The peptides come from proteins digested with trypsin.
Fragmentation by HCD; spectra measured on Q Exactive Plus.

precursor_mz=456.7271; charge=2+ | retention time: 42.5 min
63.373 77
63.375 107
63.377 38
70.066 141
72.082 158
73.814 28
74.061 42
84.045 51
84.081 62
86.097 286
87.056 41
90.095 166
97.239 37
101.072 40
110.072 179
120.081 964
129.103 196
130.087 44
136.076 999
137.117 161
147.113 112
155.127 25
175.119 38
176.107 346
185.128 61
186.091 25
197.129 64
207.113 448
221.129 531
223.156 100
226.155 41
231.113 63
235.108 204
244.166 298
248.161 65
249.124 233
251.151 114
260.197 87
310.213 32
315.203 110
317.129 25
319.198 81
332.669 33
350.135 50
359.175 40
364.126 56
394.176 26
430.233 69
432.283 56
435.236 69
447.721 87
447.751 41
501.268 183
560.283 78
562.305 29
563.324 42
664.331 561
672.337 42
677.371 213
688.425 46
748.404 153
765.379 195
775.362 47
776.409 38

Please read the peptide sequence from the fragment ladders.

The uncharged mass of the precursor at m/z 456.7271 (2+) is 911.440 Da.

y ions read from the C-terminal end; the starting point is water plus a proton (19.018):
y1 147.113: +128.095 = K
y2 244.166: +97.053 = P
y3 315.203: +71.037 = A
y4 430.233: +115.030 = D
y5 501.268: +71.035 = A
y6 664.331: +163.063 = Y
y7 765.379: +101.048 = T
Gap between the last y ion and the whole peptide (MH+): 147.07 = F

Record: peptide FTYADAPK, matched; mass 911.439 Da, calculated.

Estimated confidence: 99%
Peak labels: 147.113 y1, 244.166 y2, 315.203 y3, 430.233 y4, 501.268 y5, 664.331 y6, 332.669 y6^2, 765.379 y7, 249.124 b2, 129.103 y1-18, 130.087 y1-17, 226.155 y2-18, 231.113 b2-18, 394.176 b3-18, 221.129 a2, 447.721 precursor-18^2, 207.113 int. YA-28, 235.108 int. YA, 350.135 int. YAD, 70.066 imm(P), 74.061 imm(T), 84.081 imm(K-17), 120.081 imm(F), 136.076 imm(Y)